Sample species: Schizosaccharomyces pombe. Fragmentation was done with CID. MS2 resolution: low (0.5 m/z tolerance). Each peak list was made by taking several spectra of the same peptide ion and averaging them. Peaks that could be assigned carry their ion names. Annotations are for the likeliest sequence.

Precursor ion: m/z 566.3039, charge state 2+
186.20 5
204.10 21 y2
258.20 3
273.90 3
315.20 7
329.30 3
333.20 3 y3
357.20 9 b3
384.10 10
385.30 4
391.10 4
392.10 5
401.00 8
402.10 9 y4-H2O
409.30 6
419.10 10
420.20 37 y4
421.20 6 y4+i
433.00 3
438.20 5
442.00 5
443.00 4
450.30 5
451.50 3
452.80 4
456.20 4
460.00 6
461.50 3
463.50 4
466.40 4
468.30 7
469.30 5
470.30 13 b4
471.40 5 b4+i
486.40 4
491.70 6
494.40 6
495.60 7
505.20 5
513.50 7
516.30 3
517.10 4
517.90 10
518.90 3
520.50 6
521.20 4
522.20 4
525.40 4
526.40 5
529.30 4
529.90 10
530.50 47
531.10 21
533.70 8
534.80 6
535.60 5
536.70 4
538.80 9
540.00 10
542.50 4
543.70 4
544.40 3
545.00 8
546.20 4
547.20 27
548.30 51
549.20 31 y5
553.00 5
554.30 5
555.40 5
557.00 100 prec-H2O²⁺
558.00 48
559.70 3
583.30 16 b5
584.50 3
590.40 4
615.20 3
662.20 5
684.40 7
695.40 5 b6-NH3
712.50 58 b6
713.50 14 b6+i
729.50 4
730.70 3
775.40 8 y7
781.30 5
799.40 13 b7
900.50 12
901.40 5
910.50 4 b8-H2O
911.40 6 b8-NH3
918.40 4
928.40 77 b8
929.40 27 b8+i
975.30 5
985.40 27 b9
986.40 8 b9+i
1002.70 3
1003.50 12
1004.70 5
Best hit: RAEILESEGK
Assignment confidence: very strong, 99%
Calculated monoisotopic mass: 1130.5932 Da
Matched intensity: 46%
Residues the ladder does not order: R1-E3